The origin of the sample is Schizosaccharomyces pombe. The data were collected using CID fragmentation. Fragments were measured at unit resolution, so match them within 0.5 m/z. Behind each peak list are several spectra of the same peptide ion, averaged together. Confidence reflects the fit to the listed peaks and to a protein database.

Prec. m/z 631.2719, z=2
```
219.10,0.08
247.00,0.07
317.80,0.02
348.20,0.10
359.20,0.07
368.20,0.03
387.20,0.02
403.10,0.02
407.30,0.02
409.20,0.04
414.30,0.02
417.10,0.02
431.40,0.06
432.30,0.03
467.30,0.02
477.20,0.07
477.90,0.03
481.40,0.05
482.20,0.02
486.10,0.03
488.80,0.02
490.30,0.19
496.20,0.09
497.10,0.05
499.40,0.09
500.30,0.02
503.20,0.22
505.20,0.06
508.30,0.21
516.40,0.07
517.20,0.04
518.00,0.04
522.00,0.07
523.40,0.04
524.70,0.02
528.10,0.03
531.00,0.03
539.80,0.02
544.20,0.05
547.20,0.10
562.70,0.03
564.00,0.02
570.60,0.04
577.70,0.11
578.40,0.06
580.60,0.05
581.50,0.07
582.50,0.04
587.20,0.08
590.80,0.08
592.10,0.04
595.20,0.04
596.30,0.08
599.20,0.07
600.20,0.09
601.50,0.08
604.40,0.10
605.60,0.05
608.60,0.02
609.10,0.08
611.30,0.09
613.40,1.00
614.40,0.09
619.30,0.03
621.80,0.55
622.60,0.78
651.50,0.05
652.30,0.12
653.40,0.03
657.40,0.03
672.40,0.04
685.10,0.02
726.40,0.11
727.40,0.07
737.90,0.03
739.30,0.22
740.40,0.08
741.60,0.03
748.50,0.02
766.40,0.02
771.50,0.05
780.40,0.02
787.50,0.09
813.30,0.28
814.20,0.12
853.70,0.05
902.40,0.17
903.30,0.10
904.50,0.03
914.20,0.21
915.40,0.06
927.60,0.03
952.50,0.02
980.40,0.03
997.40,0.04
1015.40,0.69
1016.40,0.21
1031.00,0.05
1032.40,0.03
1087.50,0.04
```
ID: FVTTSDDSSM(ox)R
Match probability: 0.99
Could also be: none found
Formula: C50H80N14O22S; Explained intensity: 33%; Source protein: Pre-mRNA-processing factor 17 (prp17, O43071); Residues: 411-421
Identified fragments: 219.10 a2 | 348.20 b3 | 409.20 y3 | 496.20 y4 | 499.40 y9-H2O++ | 508.30 y9++ or a5 | 611.30 y5 | 622.60 precursor-H2O++ | 726.40 y6 | 727.40 y6 13C | 766.40 b7 | 813.30 y7 | 814.20 y7 13C | 997.40 y9-H2O | 1015.40 y9 | 1016.40 y9 13C | 1087.50 b10